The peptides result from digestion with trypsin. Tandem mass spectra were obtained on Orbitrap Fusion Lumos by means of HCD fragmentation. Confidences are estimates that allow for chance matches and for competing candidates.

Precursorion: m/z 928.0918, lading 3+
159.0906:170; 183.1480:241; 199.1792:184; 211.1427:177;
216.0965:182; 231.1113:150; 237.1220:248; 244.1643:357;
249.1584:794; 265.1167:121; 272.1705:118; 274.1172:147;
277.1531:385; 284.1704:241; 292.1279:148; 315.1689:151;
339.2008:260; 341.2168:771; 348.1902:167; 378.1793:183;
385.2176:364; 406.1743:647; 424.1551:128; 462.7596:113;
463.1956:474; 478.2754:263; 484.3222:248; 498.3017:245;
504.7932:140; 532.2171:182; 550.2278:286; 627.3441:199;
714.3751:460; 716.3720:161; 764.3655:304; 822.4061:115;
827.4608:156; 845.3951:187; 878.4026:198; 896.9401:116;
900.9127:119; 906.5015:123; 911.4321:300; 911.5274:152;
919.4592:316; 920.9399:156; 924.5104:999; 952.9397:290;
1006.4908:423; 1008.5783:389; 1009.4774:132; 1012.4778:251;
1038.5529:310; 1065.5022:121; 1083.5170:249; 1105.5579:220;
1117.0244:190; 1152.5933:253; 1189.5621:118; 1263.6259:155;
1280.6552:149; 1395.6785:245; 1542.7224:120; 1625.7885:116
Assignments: {"int PL-CO": 183.1480, "int PL": 211.1427, "int SQ": 216.0965, "a2+": 231.1113, "int FGS-H2O": 274.1172, "y2+": 284.1704, "int FGS": 292.1279, "a3+": 378.1793, "y3+": 385.2176, "b3+": 406.1743, "y8++": 462.7596, "b4+": 463.1956, "y4+": 498.3017, "b5-H2O+": 532.2171, "b5+": 550.2278, "y5+": 627.3441, "y6+": 714.3751, "y7+": 827.4608, "y14++": 845.3951, "b8+": 878.4026, "y15-NH3++": 900.9127, "y8-H2O+": 906.5015, "y16-CH4SO++": 920.9399, "y8+": 924.5104, "y16++": 952.9397, "y17++": 1009.4774, "y9+": 1038.5529, "y19++": 1117.0244, "y10+": 1152.5933, "y11-NH3+": 1263.6259, "y11+": 1280.6552, "y12+": 1395.6785, "y13+": 1542.7224, "y14-CH4SO+": 1625.7885}
Ranked matches:
  (-18.01)-EFFGSSQLSQFM(+15.99)DQNNPLSEITHK, 0.75
  other, 0.25